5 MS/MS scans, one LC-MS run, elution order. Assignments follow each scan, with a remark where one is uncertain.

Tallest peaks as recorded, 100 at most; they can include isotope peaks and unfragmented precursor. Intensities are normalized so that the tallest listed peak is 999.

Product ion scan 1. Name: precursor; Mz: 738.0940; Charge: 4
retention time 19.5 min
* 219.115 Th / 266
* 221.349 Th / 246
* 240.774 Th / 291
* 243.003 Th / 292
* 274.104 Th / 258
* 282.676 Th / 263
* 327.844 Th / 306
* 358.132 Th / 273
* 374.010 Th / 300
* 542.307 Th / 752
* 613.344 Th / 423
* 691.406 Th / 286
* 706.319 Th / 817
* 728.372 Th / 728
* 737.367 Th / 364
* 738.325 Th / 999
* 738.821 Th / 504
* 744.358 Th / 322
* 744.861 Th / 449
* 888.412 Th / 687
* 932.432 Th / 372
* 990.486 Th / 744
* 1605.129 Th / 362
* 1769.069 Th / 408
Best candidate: RQTGVADQGSSSGGSSPGQGGTPGTDERTSK 0.60
Identified fragments: 274.104 internal GTD, 542.307 b5, 613.344 b6, 728.372 b7, 744.358 y15^2+, 744.861 y15^2+ M+1, 888.412 y19^2+, 990.486 y9

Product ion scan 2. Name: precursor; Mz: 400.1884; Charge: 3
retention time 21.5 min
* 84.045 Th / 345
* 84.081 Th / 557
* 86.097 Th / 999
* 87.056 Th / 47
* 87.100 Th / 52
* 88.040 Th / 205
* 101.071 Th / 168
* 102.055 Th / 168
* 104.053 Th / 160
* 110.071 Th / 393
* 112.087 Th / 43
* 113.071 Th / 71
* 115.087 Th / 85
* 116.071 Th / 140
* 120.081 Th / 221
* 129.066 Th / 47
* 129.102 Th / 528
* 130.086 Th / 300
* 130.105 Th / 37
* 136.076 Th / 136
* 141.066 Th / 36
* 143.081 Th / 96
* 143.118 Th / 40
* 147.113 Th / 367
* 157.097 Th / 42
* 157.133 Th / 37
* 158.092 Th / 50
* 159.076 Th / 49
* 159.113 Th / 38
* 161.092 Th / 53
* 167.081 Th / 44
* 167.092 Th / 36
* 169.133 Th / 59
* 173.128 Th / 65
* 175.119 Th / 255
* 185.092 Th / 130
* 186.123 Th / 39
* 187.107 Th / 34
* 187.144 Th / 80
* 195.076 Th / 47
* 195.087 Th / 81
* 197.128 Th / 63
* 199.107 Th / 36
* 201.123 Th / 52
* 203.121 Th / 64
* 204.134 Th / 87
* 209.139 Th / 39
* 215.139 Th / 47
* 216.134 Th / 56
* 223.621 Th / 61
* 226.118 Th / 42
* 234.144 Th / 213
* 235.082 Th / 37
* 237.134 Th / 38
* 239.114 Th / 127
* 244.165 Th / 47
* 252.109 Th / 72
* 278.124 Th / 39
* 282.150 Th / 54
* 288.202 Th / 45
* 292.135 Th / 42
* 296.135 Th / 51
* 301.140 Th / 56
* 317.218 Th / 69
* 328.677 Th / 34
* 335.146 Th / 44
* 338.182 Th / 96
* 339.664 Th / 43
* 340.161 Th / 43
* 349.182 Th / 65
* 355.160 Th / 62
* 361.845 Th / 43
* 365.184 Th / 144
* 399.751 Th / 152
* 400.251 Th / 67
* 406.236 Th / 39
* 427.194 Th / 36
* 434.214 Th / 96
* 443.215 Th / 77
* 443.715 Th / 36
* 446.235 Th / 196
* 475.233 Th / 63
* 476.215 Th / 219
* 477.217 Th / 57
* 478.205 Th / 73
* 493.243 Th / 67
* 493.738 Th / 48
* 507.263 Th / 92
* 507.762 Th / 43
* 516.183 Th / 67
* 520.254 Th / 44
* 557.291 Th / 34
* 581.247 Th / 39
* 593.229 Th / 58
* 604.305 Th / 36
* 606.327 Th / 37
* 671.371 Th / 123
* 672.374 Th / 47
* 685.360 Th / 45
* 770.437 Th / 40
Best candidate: DPNHEIQMSK 0.99
Calculated monoisotopic mass: 1197.5448 Da
Mass error: -1.2 ppm
Matched intensity: 54%
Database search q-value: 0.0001
Source protein: Si:ch211-255i20.3 (si:ch211-255i20.3, A0A671Y344)
Taxon: Sparus aurata
Identified fragments: 84.045 Imm-E-H2O, 84.081 Imm-K-NH3, 86.097 Imm-L/I, 87.056 Imm-N, 87.100 Imm-L/I M+1, 88.040 a1, 101.071 Imm-Q, 102.055 Imm-E, 104.053 Imm-M, 110.071 Imm-H, 129.102 y1-H2O, 130.086 y1-NH3, 130.105 y1-H2O M+1, 147.113 y1, 185.092 a2, 195.076 b2-H2O, 216.134 y2-H2O, 234.144 y2, 361.845 y9^3+, 365.184 y3, 475.233 y4-H2O, 476.215 y4-NH3, 477.217 y4-NH3 M+1, 478.205 internal PNHE, 493.243 y4, 493.738 y8^2+, 593.229 b5, 606.327 y5
Further peaks fit a co-eluting peptide: STTHVPQELGK/3 at m/z 399.55, with 204.134 y2, 317.218 y3, 427.194 b4, 671.371 y6, 770.437 y7

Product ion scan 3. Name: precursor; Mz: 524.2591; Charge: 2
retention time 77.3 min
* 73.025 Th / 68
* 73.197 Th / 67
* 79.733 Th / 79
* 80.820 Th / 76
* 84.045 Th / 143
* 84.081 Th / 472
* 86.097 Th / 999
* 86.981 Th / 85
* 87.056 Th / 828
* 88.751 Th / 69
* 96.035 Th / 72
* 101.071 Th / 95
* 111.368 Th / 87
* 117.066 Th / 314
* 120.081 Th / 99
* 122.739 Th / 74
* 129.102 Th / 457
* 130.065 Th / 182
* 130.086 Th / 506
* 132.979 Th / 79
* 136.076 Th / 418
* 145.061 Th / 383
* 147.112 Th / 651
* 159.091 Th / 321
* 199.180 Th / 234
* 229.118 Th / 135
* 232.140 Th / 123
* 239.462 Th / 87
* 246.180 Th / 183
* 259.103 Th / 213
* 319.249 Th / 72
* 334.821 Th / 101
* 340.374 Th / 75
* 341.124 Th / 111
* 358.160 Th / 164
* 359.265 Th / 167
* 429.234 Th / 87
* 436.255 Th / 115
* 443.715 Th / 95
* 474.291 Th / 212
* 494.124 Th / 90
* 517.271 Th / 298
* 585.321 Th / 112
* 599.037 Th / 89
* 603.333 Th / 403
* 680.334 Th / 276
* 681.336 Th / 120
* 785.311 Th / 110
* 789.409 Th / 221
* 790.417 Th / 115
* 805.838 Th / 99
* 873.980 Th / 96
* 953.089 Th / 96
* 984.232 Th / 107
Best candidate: SGNWEDLVK 0.99
Calculated monoisotopic mass: 1046.5033 Da
Mass error: +0.4 ppm
Matched intensity: 65%
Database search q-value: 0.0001
Identified fragments: 84.045 Imm-E-H2O, 84.081 Imm-K-NH3, 86.097 Imm-L/I, 87.056 Imm-N, 117.066 a2, 129.102 y1-H2O, 130.086 y1-NH3, 145.061 b2, 147.112 y1, 159.091 Imm-W, 229.118 internal DL, 246.180 y2, 259.103 b3, 358.160 internal EDL, 359.265 y3, 443.715 y7-NH3^2+, 474.291 y4, 585.321 y5-H2O, 603.333 y5, 785.311 b7-NH3, 789.409 y6, 790.417 y6 M+1

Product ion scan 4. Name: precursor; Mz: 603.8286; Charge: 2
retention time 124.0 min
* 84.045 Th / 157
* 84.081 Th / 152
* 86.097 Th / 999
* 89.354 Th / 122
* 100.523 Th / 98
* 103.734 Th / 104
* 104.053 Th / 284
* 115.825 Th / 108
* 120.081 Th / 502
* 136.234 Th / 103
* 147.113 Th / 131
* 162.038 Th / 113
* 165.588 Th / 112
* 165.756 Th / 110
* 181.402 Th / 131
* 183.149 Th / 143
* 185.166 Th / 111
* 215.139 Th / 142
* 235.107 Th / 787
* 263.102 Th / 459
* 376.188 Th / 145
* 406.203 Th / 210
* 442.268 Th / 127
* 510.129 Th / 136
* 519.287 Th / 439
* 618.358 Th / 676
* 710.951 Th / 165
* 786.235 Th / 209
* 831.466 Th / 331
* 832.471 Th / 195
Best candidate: DFINVVLSSGR 0.99
Calculated monoisotopic mass: 1205.6404 Da
Mass error: +1.8 ppm
Matched intensity: 63%
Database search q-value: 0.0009
Source protein: Vitellogenin domain-containing protein (apobb.1, A0A671W882)
Taxon: Sparus aurata
Identified fragments: 86.097 Imm-L/I, 120.081 Imm-F, 235.107 a2, 263.102 b2, 376.188 b3, 406.203 y4, 519.287 y5, 618.358 y6, 831.466 y8, 832.471 y8 M+1

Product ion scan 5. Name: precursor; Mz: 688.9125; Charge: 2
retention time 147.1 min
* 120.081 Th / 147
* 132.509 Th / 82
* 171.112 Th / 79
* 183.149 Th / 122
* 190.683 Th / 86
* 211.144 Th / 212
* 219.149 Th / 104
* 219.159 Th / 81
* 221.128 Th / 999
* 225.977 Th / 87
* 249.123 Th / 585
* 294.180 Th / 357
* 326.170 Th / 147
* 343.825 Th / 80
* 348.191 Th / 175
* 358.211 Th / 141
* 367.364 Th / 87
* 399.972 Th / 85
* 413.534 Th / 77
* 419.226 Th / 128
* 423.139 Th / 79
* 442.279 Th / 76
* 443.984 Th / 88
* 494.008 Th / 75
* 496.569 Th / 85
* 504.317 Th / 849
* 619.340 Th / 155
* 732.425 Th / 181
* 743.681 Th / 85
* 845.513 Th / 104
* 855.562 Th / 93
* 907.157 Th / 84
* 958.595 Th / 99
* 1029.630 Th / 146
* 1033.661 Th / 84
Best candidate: TFVALILDPIFK 0.99
Calculated monoisotopic mass: 1375.8115 Da
Mass error: -0.8 ppm
Matched intensity: 75%
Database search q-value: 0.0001
Identified fragments: 120.081 Imm-F, 171.112 internal VA, 183.149 internal PI-CO, 211.144 internal PI, 221.128 a2, 249.123 b2, 294.180 y2, 326.170 internal LDP, 348.191 b3, 358.211 internal PIF, 419.226 b4, 504.317 y4, 619.340 y5, 732.425 y6, 845.513 y7, 958.595 y8, 1029.630 y9

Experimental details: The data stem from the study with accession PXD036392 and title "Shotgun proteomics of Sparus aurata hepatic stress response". Taxon: Sparus aurata. The digesting enzyme was trypsin. Measurements were performed with Q Exactive as the instrument.